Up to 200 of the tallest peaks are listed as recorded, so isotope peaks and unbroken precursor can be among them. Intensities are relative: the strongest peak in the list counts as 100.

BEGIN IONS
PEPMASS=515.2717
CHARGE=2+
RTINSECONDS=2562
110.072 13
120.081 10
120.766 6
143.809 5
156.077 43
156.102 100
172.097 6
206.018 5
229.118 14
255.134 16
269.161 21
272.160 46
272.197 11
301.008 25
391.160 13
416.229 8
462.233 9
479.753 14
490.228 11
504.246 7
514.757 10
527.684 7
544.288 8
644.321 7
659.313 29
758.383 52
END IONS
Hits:
#1 AK(lac)VDQFLH (very likely)
Modifications: lactylation on K2 | Formula: C47H72N12O14 | Calculated monoisotopic mass: 1028.5291 Da | From protein: Glutathione S-transferase 1 isoform X1 (LOC113214303, A0A9C6XWQ3) | Protein positions: 95-102 | Precursor neutral mass: 1028.529 Da | Stretches of unproven order: none
Assignments: immonium H 110.072, immonium F 120.081, y1 156.077, b2-NH3 255.134, y2 269.161, b2 272.160, internal DQF 391.160, y3 416.229, y7++ 479.753, internal VDQF 490.228, internal DQFL 504.246, y4 544.288, y5 659.313, y6 758.383

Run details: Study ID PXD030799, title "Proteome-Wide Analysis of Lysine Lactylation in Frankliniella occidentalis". The sample is from Frankliniella sp. BIOUG14947-G11. Recorded for this sample: material: whole insect; extract: anti-lactyllysine immunoaffinity enrichment. The protease used was trypsin. Instrument and fragmentation method: Q Exactive HF, HCD.